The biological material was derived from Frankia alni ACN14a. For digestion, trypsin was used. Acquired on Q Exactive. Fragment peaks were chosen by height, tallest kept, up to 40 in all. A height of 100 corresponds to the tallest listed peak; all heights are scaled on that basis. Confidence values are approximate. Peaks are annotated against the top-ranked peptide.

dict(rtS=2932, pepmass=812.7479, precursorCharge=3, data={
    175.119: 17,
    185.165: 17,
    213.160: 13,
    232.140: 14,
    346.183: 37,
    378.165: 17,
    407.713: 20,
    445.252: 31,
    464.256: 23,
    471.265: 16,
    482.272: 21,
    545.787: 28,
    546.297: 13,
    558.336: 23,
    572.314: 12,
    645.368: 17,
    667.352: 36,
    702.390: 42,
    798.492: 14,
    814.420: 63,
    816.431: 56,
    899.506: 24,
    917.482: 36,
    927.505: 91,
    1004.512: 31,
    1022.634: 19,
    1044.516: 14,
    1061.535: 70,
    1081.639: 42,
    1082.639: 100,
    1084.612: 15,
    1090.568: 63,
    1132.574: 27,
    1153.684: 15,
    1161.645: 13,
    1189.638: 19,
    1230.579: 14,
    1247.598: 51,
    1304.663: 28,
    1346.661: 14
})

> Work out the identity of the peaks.
927.505 is b(8)+, 1061.535 is y(11)+, 814.420 is b(7)+, 1090.568 is b(9)+, 816.431 is y(8)+, 1247.598 is y(13)+, 702.390 is y(7)+, 346.183 is y(3)+, 667.352 is b(6)+, 917.482 is y(9)+, 445.252 is y(4)+, 1004.512 is y(10)+, 1304.663 is b(11)+, 545.787 is b(9)++, 1132.574 is y(12)+, 899.506 is a(8)+, 464.256 is b(8)++, 558.336 is y(5)+, 482.272 is b(4)+, 407.713 is b(7)++, 1189.638 is b(10)+, 175.119 is y(1)+, 185.165 is internal LV-CO, 645.368 is y(6)+, 378.165 is internal YVD, 232.140 is y(2)+, 1346.661 is y(14)+, 1044.516 is y(11)-NH3+, 1230.579 is y(13)-NH3+, 1161.645 is a(10)+, 213.160 is internal LV

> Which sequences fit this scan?
  RLPDGQFLYVDAGSTNGSLVNGR 99%

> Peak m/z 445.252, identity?
Identity of m/z 445.252: y(4)+ - the last 4 residues (VNGR), charge 1+.

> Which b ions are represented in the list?
b4, b6, b7, b8, b9, b10 and b11.

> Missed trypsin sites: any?
1 missed: after R1.